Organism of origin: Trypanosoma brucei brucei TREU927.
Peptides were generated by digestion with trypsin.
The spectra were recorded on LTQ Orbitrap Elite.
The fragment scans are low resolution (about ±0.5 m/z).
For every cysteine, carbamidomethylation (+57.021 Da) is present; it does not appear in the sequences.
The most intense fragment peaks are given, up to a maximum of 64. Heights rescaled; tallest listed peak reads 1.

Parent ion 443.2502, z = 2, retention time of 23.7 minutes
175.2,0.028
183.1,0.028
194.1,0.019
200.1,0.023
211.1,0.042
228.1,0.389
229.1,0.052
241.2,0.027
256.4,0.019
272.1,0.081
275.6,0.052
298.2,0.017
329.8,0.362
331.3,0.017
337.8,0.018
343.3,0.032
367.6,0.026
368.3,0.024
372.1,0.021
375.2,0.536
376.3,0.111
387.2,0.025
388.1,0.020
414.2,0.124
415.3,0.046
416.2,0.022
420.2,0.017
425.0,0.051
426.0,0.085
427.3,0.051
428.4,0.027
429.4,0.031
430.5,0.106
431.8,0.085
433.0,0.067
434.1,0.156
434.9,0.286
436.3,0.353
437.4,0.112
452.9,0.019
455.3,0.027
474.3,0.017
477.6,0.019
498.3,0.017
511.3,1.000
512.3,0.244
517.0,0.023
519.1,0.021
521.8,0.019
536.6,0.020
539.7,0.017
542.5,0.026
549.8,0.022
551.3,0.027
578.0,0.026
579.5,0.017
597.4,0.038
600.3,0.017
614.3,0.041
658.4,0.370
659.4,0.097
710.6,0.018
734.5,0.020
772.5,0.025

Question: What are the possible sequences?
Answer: LNFPAAPR (confidence 0.99)

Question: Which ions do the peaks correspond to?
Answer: 175.2: y1; 200.1: a2; 211.1: b2-NH3; 228.1: b2; 272.1: y2; 329.8: y6^2+; 343.3: y3; 375.2: b3; 376.3: b3 13C; 414.2: y4; 415.3: y4 13C; 434.1: prec-H2O^2+; 455.3: b4-NH3; 511.3: y5; 512.3: y5 13C; 614.3: b6; 658.4: y6; 659.4: y6 13C; 772.5: y7

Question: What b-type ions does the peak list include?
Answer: b2, b3 and b6.

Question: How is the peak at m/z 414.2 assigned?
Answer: The ion at m/z 414.2 is y4, corresponding to the last 4 residues (AAPR), charge 1+.